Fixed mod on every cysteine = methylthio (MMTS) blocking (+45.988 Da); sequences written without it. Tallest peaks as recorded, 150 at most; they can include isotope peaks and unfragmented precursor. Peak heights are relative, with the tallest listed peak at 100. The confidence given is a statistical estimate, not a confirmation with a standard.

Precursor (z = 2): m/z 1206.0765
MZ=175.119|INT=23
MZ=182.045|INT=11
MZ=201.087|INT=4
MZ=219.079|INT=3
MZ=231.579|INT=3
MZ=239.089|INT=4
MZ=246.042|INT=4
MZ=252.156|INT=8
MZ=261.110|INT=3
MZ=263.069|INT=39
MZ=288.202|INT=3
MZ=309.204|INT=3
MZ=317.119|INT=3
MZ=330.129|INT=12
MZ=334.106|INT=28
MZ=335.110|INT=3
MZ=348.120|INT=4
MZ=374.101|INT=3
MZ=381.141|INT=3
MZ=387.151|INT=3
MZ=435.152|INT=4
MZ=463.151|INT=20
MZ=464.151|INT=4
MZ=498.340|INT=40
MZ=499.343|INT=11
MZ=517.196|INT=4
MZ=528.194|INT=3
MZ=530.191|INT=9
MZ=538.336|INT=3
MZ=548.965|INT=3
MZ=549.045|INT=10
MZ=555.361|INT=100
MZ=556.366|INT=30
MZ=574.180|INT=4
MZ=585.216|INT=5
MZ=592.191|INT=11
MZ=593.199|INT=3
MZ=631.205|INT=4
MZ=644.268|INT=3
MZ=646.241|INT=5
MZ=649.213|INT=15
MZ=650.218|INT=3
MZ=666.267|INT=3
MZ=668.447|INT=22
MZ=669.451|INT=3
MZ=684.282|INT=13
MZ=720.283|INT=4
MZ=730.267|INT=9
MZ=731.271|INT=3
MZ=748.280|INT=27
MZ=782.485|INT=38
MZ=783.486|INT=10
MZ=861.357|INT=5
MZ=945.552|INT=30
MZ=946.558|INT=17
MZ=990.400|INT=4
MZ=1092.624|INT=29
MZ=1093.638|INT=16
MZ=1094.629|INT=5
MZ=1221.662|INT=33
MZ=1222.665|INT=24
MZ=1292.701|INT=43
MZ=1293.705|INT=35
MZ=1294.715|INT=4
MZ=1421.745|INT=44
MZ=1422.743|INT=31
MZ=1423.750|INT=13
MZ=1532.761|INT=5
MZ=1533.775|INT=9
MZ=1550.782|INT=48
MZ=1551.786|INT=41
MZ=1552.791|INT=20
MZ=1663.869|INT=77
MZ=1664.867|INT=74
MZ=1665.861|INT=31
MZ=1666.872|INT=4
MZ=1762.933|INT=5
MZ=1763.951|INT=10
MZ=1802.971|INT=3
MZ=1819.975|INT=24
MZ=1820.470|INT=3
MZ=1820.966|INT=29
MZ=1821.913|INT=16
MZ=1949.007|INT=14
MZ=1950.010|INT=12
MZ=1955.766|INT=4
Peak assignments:
175.119  y_1
288.202  y_2
498.340  y_4
555.361  y_5
668.447  y_6
782.485  y_7
945.552  y_8
1092.624  y_9
1221.662  y_10
1292.701  y_11
1421.745  y_12
1550.782  y_13
1663.869  y_14
1762.933  y_15
1819.975  y_16
1949.007  y_17
263.069  b_2
334.106  b_3
463.151  b_4
592.191  b_5
649.213  b_6
748.280  b_7
861.357  b_8
990.400  b_9
538.336  y_5-NH3
1532.761  y_13-H2O
528.194  b_5-CH4SO
574.180  b_5-H2O
585.216  b_6-CH4SO
631.205  b_6-H2O
684.282  b_7-CH4SO
730.267  b_7-H2O
435.152  a_4
720.283  a_7
201.087  int AE
219.079  int M(ox)A
330.129  int AEE
348.120  int M(ox)AE
387.151  int AEEG
335.110  b_3 13C
464.151  b_4 13C
499.343  y_4 13C
556.366  y_5 13C
593.199  b_5 13C
650.218  b_6 13C
669.451  y_6 13C
731.271  b_7-H2O 13C
783.486  y_7 13C
946.558  y_8 13C
1222.665  y_10 13C
1293.705  y_11 13C
1294.715  y_11 13C2
1422.743  y_12 13C
1423.750  y_12 13C2
1551.786  y_13 13C
1552.791  y_13 13C2
1664.867  y_14 13C
1665.861  y_14 13C2
1666.872  y_14 13C3
1763.951  y_15 13C
1820.966  y_16 13C
1950.010  y_17 13C
Sequence: DM(ox)AEEGVLEEAEFYNIGPLIR (high)
Modifications: oxidation on M2
Formula: C106H163N25O37S
Calculated mass: 2410.1362 Da
Explained intensity: 90%
Backbone bonds with an ion: 18 of 20
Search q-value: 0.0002
Order taken from the database: D1-M2, P18-L19

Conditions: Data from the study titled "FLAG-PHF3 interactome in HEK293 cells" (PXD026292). Derived from Homo sapiens. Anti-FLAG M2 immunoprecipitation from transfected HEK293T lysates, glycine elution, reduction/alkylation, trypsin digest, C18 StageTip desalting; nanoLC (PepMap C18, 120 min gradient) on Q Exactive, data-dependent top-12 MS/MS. Sample details: strain: HEK293T; material: cells (anti-FLAG immunoprecipitate); time: 48 h after transfection. Protease: trypsin. These are HCD spectra acquired on Q Exactive.